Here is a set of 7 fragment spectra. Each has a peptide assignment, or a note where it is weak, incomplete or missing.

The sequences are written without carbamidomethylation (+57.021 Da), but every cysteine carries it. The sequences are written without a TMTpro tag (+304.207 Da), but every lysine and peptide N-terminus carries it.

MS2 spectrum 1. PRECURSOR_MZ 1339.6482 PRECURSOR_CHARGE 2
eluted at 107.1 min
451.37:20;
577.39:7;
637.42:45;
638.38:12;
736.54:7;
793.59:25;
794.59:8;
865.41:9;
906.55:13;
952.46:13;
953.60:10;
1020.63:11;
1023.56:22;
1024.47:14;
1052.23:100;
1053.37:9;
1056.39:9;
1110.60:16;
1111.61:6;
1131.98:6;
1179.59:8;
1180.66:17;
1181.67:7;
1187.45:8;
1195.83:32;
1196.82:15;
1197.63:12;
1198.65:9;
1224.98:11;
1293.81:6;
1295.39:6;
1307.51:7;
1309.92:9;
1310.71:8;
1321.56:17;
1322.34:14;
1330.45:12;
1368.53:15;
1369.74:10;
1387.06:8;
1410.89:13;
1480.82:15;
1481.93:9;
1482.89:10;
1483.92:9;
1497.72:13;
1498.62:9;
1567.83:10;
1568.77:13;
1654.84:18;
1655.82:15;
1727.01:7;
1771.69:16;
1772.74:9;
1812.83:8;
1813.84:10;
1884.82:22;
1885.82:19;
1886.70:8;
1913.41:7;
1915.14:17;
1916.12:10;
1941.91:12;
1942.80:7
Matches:
1) GSQCQSASSGN[+0.9840]ECNLGVWK (prob. 0.40)
2) GSQCQSASSGNECN[+0.9840]LGVWK (prob. 0.30)
3) GSQCQSASSGNECNLGVWK as its M+1 isotope (prob. 0.20)
Assigned peaks under the best match:
ion	m/z
y1+	451.37
b3+	577.39
y2+	637.42
y2+ 13C	638.38
y3+	736.54
y4+	793.59
y4+ 13C	794.59
b5+	865.41
y5+	906.55
b6+	952.46
y6+	1020.63
b7+	1023.56
b7+ 13C	1024.47
b8+	1110.60
b8+ 13C	1111.61
b9-H2O+	1179.59
y7+	1180.66
y7+ 13C	1181.67
y11+	1568.77
y12+	1655.82
y13+	1727.01
b14+	1772.74
y14+	1813.84
b15+	1885.82
b15+ 13C	1886.70
y15+	1941.91
b16+	1942.80

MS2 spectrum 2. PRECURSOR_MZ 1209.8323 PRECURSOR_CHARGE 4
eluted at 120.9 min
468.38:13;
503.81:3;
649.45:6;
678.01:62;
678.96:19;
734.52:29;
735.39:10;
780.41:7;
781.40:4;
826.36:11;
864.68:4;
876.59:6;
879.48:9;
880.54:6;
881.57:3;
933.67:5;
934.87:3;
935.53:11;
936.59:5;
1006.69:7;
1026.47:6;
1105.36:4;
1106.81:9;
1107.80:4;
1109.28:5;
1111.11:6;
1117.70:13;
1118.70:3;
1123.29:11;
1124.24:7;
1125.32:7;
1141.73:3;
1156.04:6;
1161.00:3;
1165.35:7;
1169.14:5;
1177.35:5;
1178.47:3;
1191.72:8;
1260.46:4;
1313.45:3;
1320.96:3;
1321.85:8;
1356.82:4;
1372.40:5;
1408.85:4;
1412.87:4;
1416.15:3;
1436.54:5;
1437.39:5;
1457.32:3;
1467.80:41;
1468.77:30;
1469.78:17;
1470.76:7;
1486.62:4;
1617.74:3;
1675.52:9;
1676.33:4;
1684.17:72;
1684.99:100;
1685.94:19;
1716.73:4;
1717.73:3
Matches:
1) SQEMVM[+15.9949]EQAIPPDSVETPTDSETDGSTPVADFDAPGTTQK as its M+3 isotope (prob. 0.85)
PTMs: oxidation on M6
Assigned peaks:
ion	m/z
y6++	468.38
y7++	503.81
b3+	649.45
b9++	678.01
b10++	734.52
b4+	780.41
y13++	826.36
y14++	876.59
b5+	879.48
b5+ 13C	880.54
y6+	935.53
y6+ 13C	936.59
y7+	1006.69
b6+	1026.47
b10+	1467.80
b10+ 13C	1468.77
y30++	1684.17

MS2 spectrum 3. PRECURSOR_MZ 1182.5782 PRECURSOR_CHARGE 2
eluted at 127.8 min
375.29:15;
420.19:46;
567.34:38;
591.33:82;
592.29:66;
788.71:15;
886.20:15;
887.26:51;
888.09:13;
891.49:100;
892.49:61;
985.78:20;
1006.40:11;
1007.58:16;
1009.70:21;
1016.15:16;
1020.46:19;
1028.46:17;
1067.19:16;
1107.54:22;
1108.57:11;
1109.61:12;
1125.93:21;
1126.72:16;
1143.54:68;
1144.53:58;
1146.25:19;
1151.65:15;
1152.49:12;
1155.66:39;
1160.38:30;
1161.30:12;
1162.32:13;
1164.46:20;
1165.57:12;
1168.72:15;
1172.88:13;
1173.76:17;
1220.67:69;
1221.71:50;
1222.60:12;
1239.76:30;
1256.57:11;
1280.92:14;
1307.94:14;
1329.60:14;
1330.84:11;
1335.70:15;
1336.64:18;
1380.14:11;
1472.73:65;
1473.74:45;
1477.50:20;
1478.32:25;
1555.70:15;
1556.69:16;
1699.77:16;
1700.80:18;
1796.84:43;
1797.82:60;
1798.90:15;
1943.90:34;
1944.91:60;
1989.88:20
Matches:
1) DFPGSGYDLTDTTQADLSR as its M+1 isotope (prob. 0.90)
2) DFPGSGYDLTDTTQ[+0.9840]ADLSR (prob. 0.10)
PTMs: only the fixed ones
Assigned peaks under the best match:
ion	m/z
y3+	375.29
b1+	420.19
b2+	567.34
y8+	891.49
y8+ 13C	892.49
y9+	1006.40
b7+	1028.46
y10+	1107.54
y10+ 13C	1108.57
b8+	1143.54
b8+ 13C	1144.53
prec-H2O++	1172.88
y11+	1220.67
y11+ 13C	1221.71
b9+	1256.57
y12+	1335.70
b11+	1472.73
b11+ 13C	1473.74
y14+	1555.70
y16+	1699.77
y16+ 13C	1700.80
y17+	1796.84
y18+	1943.90

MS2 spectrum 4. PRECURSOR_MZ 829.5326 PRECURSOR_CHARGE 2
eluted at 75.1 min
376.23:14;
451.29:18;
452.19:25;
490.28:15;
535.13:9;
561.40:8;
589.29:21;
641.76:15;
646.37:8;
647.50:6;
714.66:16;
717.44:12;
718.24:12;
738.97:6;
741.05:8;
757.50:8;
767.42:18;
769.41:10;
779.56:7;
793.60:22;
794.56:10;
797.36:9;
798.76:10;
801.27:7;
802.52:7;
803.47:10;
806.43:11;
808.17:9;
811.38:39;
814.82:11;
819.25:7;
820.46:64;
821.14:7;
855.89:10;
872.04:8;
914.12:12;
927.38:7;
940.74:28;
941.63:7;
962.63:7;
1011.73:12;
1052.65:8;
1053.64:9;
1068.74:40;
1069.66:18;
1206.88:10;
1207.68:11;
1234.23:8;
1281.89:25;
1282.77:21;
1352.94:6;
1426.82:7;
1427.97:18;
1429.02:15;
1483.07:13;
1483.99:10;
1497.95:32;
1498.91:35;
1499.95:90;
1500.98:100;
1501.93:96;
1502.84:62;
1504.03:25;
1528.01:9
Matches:
1) ANVGAGKK as its M+1 isotope (prob. 0.99)
PTMs: only the fixed ones
Assigned peaks:
ion	m/z
b1+	376.23
y1+	451.29
b2+	490.28
y5++	535.13
a3+	561.40
b3+	589.29
y7++	641.76
b4+	646.37
b5+	717.44
b6-NH3+	757.50
prec-H2O++	820.46
y3+	940.74
y3+ 13C	941.63
y4+	1011.73
y5+	1068.74
y5+ 13C	1069.66
b7+	1206.88
y7+	1281.89
y7+ 13C	1282.77

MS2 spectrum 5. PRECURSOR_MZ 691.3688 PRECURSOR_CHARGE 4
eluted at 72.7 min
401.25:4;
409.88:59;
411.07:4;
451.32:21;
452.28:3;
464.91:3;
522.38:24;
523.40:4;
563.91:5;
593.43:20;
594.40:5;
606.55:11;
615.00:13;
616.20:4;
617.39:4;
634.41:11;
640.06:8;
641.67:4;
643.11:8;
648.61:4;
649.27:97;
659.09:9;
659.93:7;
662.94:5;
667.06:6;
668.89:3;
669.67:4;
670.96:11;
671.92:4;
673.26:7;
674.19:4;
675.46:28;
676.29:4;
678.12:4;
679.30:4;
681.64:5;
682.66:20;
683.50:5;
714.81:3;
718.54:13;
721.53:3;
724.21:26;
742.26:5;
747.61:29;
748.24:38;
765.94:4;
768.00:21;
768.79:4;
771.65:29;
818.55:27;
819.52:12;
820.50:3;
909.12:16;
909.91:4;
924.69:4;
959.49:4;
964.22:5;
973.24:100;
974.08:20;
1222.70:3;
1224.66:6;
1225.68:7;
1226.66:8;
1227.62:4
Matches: no reliable match

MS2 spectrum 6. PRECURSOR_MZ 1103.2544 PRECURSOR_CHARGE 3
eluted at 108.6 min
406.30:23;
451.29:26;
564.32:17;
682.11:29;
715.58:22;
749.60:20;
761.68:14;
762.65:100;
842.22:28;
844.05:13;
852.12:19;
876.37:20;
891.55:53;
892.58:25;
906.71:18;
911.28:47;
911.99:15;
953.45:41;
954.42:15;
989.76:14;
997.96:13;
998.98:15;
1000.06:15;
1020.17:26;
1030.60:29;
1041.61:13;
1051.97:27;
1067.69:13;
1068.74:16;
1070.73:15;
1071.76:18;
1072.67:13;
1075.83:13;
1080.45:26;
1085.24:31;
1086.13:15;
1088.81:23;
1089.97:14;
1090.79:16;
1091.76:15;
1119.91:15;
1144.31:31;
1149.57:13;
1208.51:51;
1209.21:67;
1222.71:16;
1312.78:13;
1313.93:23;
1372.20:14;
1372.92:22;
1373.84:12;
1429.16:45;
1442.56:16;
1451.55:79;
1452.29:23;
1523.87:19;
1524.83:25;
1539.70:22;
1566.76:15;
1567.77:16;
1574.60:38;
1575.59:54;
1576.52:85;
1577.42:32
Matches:
1) TPQEYAEGSVEETKEEPTEIK as its M+1 isotope (prob. 0.65)
2) TPQ[+0.9840]EYAEGSVEETKEEPTEIK (prob. 0.25)
Assigned peaks under the best match:
ion	m/z
b1+	406.30
y1+	451.29
y2+	564.32
y9++	842.22
y5+	891.55
y5+ 13C	892.58
y10++	906.71
b14-H2O++	1070.73
b15++	1144.31
y7+	1149.57
b16++	1208.51
b19++	1372.20
b20++	1429.16
y20++	1451.55

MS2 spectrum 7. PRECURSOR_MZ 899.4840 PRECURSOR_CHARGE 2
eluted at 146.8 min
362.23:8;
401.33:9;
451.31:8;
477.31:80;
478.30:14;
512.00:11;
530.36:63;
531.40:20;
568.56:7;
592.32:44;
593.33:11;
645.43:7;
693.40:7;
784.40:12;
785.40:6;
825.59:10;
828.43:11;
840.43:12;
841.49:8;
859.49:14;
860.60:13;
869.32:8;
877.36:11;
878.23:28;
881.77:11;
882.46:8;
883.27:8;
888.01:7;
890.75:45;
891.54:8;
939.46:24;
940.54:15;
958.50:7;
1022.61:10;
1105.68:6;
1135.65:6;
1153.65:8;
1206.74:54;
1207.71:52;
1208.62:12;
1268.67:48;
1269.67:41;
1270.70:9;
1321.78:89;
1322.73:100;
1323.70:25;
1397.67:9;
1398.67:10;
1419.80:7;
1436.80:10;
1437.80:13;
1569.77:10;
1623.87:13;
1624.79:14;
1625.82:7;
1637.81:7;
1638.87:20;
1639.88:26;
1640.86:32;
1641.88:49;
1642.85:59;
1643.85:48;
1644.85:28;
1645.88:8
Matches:
1) GN[+0.9840]DTFVTLDEILR (prob. 0.99)
PTMs: deamidation on N2
Assigned peaks:
ion	m/z
b1+	362.23
y3+	401.33
b2+	477.31
b2+ 13C	478.30
y4+	530.36
y4+ 13C	531.40
b3+	592.32
b3+ 13C	593.33
y5+	645.43
b4+	693.40
b5+	840.43
y7+	859.49
prec-H2O++	890.75
b6+	939.46
y8+	958.50
b7-H2O+	1022.61
y9+	1105.68
b8-H2O+	1135.65
b8+	1153.65
y10+	1206.74
y10+ 13C	1207.71
b9+	1268.67
b9+ 13C	1269.67
y11+	1321.78
b10+	1397.67
y12-NH3+	1419.80
y12+	1436.80
b12+	1623.87
b12+ 13C	1624.79

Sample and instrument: Source species: Homo sapiens. Recorded for this sample: strain: HEK293A; material: cells; extract: streptavidin pulldown of biotinylated proteins; multiplexed conditions: Galphaq(Q209L)-TurboID, Galphaq(wild type)-TurboID, TurboID-CaaX control. Protein cleavage by trypsin. Instrument and fragmentation method: Orbitrap Fusion, CID. MS2 resolution: low (0.5 m/z tolerance).